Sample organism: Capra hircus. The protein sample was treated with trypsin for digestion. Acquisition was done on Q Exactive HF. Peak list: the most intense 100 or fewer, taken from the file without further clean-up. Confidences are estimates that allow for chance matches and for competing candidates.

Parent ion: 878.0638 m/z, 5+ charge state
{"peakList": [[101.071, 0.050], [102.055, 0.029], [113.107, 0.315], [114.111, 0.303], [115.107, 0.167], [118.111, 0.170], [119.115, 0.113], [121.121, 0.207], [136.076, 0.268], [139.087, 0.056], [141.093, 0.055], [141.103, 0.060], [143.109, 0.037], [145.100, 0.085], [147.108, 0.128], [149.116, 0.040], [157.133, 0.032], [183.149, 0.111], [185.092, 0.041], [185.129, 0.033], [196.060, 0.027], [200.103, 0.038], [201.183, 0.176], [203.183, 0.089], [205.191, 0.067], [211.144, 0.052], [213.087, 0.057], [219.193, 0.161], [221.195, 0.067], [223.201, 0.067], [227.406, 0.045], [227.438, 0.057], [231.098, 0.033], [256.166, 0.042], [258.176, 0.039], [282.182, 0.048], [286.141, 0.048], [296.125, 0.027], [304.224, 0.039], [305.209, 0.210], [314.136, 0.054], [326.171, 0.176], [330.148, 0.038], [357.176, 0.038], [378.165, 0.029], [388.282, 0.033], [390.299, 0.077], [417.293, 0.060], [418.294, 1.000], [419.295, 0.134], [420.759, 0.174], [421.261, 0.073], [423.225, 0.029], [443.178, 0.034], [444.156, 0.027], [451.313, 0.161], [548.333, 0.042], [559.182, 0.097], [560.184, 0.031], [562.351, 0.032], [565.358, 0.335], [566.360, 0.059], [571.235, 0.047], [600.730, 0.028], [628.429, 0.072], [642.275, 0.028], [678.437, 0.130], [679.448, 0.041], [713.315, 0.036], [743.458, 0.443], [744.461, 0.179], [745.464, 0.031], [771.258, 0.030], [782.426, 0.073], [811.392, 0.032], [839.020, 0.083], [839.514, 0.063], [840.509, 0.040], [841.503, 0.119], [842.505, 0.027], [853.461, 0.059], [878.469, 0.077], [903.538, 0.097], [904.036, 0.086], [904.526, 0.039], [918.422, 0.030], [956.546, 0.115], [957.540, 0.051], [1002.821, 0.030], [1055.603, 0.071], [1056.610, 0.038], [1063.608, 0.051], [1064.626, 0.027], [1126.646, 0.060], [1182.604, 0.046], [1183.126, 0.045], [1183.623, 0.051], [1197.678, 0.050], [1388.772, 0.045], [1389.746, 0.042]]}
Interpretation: [iTRAQ8plex]-IPLDPIAGYK[iTRAQ8plex]EPAC[Carbamidomethyl]DDPDTEQAALAAVDYINK[iTRAQ8plex]
Posterior probability: 99%
Other possibilities: none close
Modified residues: an iTRAQ 8-plex tag on the N-terminus, an iTRAQ 8-plex tag on K10, carbamidomethylation on C14 and an iTRAQ 8-plex tag on K32
Molecular formula: C174[13C]21H309N46[15N]3O62S
Stretches of unproven order: P2-L3, P5-K10, P12-D16, P17-L24
Peak identities: [(418.294, "b1"), (743.458, "b4"), (565.358, "y2"), (113.107, "tag reporter"), (114.111, "tag reporter"), (136.076, "imm Y"), (305.209, "cleaved tag"), (121.121, "tag reporter"), (744.461, "b4 M+1"), (326.171, "int PLD"), (118.111, "tag reporter"), (115.107, "tag reporter"), (451.313, "y1"), (419.295, "b1 M+1"), (678.437, "y3"), (841.503, "y4"), (956.546, "y5"), (119.115, "tag reporter"), (183.149, "int PL-CO"), (903.538, "b11 2+"), (559.182, "int PAC[Carbamidomethyl]DD"), (904.036, "b11 2+ M+1"), (839.020, "b10 2+"), (390.299, "a1"), (782.426, "y12-NH3 2+"), (628.429, "b3"), (1055.603, "y6"), (839.514, "b10 2+ M+1"), (1126.646, "y7"), (566.360, "y2 M+1"), (213.087, "int DP"), (314.136, "int PDT"), (211.144, "int PL"), (1197.678, "y8"), (101.071, "imm Q"), (282.182, "int PIA"), (286.141, "int AVD"), (571.235, "int PDTEQ"), (1182.604, "b16 2+"), (256.166, "int AAL"), (548.333, "y2-NH3"), (185.092, "int DP-CO"), (357.176, "int AAVD"), (200.103, "int QA"), (1056.610, "y6 M+1"), (443.178, "int PDTE"), (185.129, "int IA"), (231.098, "int TE"), (157.133, "int IA-CO"), (562.351, "int K[iTRAQ8plex]E"), (745.464, "b4 M+2"), (560.184, "int PAC[Carbamidomethyl]DD M+1"), (378.165, "int VDY"), (102.055, "imm E"), (423.225, "int PLDP"), (642.275, "int PDTEQA"), (444.156, "int PAC[Carbamidomethyl]D"), (842.505, "y4 M+1"), (296.125, "int PDT-H2O")]